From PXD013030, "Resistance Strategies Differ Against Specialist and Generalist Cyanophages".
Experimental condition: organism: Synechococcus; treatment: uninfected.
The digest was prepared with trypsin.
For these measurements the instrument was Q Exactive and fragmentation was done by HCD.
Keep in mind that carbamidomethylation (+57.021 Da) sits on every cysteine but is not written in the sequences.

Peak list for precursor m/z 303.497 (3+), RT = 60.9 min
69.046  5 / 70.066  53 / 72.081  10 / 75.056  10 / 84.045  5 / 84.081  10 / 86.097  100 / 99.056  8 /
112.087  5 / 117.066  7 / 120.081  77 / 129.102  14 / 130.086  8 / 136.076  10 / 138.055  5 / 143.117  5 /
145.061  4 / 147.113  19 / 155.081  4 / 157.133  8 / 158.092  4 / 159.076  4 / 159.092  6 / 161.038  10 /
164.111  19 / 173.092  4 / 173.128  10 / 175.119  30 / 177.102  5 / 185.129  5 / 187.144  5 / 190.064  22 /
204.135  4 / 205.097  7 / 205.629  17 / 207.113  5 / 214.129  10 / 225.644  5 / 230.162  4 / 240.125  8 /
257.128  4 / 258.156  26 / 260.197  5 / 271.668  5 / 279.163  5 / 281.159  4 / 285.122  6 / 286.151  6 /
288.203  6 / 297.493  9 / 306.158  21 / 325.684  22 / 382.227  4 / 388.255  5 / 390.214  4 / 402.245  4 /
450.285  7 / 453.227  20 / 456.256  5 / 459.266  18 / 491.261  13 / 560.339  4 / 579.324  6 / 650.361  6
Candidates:
* RTPTFMR (0.90)
Monoisotopic mass: 907.4698 Da
Matched intensity: 33%
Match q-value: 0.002
Order not shown by the fragments: R1-T2, P3-T4
Annotated peaks: y1+ = 175.119, y2+ = 306.158, y3+ = 453.227, b2+ = 258.156, b4+ = 456.256, y1-NH3+ = 158.092, a2+ = 230.162, prec-H2O+++ = 297.493, P immonium = 70.066, R-NH3 immonium = 112.087, F immonium = 120.081